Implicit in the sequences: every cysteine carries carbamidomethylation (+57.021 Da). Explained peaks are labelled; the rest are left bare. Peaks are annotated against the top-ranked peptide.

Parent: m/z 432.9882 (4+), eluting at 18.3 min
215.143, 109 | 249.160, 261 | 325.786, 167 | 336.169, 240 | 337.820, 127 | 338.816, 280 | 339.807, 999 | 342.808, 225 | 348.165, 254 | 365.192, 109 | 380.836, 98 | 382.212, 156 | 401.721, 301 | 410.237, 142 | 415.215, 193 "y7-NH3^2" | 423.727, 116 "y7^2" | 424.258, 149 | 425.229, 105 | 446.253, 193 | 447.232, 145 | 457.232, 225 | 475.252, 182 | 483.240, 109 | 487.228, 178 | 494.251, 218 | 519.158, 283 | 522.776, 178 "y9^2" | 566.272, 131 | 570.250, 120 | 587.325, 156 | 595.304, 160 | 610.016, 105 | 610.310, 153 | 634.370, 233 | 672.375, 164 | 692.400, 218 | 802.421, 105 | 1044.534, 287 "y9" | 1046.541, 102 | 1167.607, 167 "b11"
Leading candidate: TGVELGKPTHFTVNTK (tentative)
Observed mass: 1727.924 Da

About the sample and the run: This one is from Ovis aries. The enzyme used for digestion was trypsin. Spectra were acquired on timsTOF Pro.